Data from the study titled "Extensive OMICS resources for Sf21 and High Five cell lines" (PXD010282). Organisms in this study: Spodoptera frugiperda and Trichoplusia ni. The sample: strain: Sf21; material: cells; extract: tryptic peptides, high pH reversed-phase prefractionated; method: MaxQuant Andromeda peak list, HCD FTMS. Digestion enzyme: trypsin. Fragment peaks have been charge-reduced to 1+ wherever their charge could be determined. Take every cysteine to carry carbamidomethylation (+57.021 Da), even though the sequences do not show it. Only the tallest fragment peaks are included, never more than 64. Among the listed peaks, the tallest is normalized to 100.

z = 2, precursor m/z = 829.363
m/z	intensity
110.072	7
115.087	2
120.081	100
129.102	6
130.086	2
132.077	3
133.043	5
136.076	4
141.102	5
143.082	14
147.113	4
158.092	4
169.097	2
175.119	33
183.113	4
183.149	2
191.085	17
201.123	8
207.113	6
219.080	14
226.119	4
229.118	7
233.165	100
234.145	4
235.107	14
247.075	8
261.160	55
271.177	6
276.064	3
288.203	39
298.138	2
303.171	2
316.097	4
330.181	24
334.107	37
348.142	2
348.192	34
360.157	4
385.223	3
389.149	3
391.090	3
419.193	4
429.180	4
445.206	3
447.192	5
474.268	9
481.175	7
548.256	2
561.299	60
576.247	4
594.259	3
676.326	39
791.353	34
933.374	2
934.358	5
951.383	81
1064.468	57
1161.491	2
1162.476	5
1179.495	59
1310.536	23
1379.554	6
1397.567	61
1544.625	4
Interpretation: LFSMDLCDDSGEIR (0.99)
Molecular formula: C68H108N18O26S2; Explained intensity: 92%; Backbone bonds with an ion: 12 of 13; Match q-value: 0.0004; Order not fixed by the main ion series: G11-E12
Explained peaks:
imm(F): 120.08
imm(C(cam)): 133.04
y1-NH3: 158.09
y1: 175.12
internal-SM-CO: 191.09
internal-DL-CO: 201.12
internal-FS-CO: 207.11
internal-SM: 219.08
internal-DL: 229.12
a2: 233.17
internal-FS: 235.11
internal-MD: 247.08
b2: 261.16
y2-NH3: 271.18
internal-CD: 276.06
y2: 288.20
internal-SMD-H2O: 316.10
b3-H2O: 330.18
internal-SMD: 334.11
b3: 348.19
internal-MDL: 360.16
internal-DLC: 389.15
internal-CDD: 391.09
internal-SMDL: 447.19
y4: 474.27
internal-FSMD: 481.18
y5: 561.30
b5-H2O: 576.25
b5: 594.26
y6: 676.33
y7: 791.35
y8-H2O: 933.37
y8-NH3: 934.36
y8: 951.38
y9: 1064.47
y10-H2O: 1161.49
y10-NH3: 1162.48
y10: 1179.50
y11: 1310.54
y12-H2O: 1379.55
y12: 1397.57
y13: 1544.63